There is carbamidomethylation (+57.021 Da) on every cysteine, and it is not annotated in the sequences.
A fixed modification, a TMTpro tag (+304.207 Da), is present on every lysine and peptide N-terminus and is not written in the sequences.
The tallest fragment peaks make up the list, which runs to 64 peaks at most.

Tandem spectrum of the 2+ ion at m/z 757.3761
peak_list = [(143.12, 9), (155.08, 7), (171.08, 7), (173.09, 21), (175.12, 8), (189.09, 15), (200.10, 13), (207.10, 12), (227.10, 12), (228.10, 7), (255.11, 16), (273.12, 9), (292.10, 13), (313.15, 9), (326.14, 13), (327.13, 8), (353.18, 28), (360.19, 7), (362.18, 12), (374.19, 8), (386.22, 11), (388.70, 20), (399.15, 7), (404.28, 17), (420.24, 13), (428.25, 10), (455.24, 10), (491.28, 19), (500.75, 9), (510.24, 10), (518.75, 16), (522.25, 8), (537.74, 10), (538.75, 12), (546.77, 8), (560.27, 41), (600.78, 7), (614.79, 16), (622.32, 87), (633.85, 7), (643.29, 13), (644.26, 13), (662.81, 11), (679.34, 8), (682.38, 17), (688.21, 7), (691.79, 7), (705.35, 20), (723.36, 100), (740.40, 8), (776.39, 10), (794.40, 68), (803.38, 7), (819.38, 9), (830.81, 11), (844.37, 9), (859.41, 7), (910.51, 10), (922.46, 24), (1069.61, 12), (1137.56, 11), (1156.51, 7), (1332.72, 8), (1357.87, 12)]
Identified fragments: 189.09 (y2-H2O), 207.10 (y2), 255.11 (NTG-H2O internal), 273.12 (NTG internal), 420.24 (b1), 491.28 (b2), 622.32 (b3), 705.35 (b4-H2O), 723.36 (b4), 776.39 (b5-H2O), 794.40 (b5), 922.46 (b6), 1137.56 (b8)
Rank 1: DAMTAQNTGIST, confident
Modified residues: only the fixed ones; Elemental formula: C55[13C]7H105N15[15N]2O24S; Calculated monoisotopic mass: 1512.7415 Da; Matched intensity: 41%; Source protein: Catenin delta-2 (CTNND2, Q9UQB3); Location: 1111-1122; Cleavage: one end was not made by the enzyme

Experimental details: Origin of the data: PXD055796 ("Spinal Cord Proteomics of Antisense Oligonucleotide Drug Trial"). The biological material was derived from Homo sapiens. Sample conditions: run type: fraction series; material: spinal cord tissue; extract: high-pH reversed-phase peptide fraction; fraction: 49. Protein cleavage by trypsin. Instrument: Orbitrap Astral (fragmentation by HCD).